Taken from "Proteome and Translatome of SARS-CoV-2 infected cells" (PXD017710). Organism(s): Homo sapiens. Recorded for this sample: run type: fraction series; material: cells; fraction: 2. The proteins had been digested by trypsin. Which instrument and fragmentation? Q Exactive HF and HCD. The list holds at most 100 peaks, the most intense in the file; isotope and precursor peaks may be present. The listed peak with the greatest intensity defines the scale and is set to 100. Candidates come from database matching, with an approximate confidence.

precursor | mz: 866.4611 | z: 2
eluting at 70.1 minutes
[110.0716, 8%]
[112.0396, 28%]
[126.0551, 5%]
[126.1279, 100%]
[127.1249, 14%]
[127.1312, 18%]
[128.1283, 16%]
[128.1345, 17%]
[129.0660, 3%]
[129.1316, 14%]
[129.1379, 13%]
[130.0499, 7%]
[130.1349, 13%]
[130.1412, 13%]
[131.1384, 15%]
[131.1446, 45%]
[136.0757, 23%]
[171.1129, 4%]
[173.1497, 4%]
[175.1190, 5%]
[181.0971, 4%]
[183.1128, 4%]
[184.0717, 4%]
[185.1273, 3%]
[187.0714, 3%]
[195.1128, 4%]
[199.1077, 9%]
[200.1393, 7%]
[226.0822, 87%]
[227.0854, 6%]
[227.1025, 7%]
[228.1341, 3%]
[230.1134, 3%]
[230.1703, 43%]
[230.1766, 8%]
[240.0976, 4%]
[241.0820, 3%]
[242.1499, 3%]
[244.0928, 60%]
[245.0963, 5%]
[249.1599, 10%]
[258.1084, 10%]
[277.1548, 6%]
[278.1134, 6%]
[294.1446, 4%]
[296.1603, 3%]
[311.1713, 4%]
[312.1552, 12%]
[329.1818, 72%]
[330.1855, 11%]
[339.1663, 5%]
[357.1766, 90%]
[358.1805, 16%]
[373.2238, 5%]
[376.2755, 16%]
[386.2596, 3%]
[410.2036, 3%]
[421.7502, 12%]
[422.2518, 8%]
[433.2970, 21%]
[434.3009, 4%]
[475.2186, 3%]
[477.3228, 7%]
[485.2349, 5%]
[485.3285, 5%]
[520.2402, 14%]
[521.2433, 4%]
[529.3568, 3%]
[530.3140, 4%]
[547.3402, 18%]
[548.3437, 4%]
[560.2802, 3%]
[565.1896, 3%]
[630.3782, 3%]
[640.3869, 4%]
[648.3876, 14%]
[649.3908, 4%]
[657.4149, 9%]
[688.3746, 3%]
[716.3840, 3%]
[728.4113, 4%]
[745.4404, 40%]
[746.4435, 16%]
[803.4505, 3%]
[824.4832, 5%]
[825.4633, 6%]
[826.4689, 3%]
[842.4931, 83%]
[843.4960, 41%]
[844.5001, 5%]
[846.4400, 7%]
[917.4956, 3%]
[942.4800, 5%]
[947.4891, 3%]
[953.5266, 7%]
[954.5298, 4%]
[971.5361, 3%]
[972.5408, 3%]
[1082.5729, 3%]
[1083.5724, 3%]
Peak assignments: tag reporter at 126.1279; b3 at 357.1766; b2-H2O at 226.0822; y6 at 842.4931; a3 at 329.1818; b2 at 244.0928; tag reporter at 131.1446; intact tag at 230.1703; y6 isotope at 843.4960; y5 at 745.4404; immonium Y at 136.0757; y2 at 433.2970; y3 at 547.3402; tag reporter at 127.1312; tag reporter at 128.1345; y1 at 376.2755; y5 isotope at 746.4435; tag reporter at 128.1283; b3 isotope at 358.1805; tag reporter at 131.1384; tag reporter at 129.1316; b4 at 520.2402; tag reporter at 127.1249; y4 at 648.3876; tag reporter at 129.1379; tag reporter at 130.1412; tag reporter at 130.1349; y6 2+ at 421.7502; a3 isotope at 330.1855; internal IY-CO at 249.1599; internal QE at 258.1084; internal PT at 199.1077; y6 2+ isotope at 422.2518; internal NI-CO at 200.1393; internal EP at 227.1025; y7-H2O at 953.5266; b2-H2O isotope at 227.0854; internal IY at 277.1548; y6-NH3 at 825.4633; b2 isotope at 245.0963; y6 2nd isotope at 844.5001; b3-H2O at 339.1663; y6-H2O at 824.4832; internal PT-H2O at 181.0971; internal QE-H2O at 240.0976; y3 isotope at 548.3437; y3-NH3 at 530.3140; y4 isotope at 649.3908; y2 isotope at 434.3009; internal PT-CO at 171.1129; y5-NH3 at 728.4113; internal PP at 195.1128; y7-H2O isotope at 954.5298; b4 isotope at 521.2433; internal IQ at 242.1499; internal PPT at 296.1603; y6-NH3 isotope at 826.4689; y10 2+ at 688.3746; y8-NH3 at 1082.5729; internal PPTN at 410.2036; internal QE-CO at 230.1134; y7 at 971.5361; y7 isotope at 972.5408; y4-H2O at 630.3782; y8-NH3 isotope at 1083.5724; internal NI at 228.1341
Best hit: [Acetyl]-SNIYIQEPPTNGK[TMT6plex]
Match confidence: high
Modifications: acetylation on the N-terminus and a TMT 6/10/11-plex tag on K13; Elemental formula: C74[13C]4H123N18[15N]O25; Calculated monoisotopic mass: 1730.9042 Da; Mass error: +2.0 ppm; Explained intensity: 86%; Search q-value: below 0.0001; Source protein: Spliceosome-associated protein CWC27 homolog (CWC27, Q6UX04); Order taken from the database: S1-N2, I5-Q6